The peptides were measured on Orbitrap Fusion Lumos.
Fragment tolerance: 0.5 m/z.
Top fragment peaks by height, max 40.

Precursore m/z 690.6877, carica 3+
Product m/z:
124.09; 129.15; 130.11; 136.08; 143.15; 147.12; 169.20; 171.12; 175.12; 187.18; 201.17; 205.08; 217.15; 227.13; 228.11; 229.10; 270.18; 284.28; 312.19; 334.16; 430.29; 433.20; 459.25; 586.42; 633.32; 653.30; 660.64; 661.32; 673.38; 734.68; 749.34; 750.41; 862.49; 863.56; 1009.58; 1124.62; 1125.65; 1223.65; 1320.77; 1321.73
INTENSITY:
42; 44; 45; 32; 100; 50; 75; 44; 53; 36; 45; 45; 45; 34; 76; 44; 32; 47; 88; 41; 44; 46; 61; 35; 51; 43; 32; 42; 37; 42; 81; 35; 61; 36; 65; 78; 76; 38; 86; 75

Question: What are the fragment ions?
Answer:
ion	m/z
y1-H2O	129.15
Imm-Y	136.08
a2	143.15
y1	147.12
b2	171.12
b3	228.11
y3	430.29
y4	586.42
b12^2 or y10^2	661.32
y11^2	734.68
y5	749.34
y6	862.49
y6+i	863.56
y7	1009.58
y8	1124.62
y9	1223.65
y10	1320.77
y10+i	1321.73

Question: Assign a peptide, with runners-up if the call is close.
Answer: GLGM(ox)EVFPVDFIYRPWK
Confidence: very strong, 99%

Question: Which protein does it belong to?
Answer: CCR4-NOT transcription complex subunit 1 (Cnot1, Q6ZQ08), residues 384 to 400.

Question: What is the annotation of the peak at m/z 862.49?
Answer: Identity of m/z 862.49: y6 - the last 6 residues (IYRPWK), charge 1+.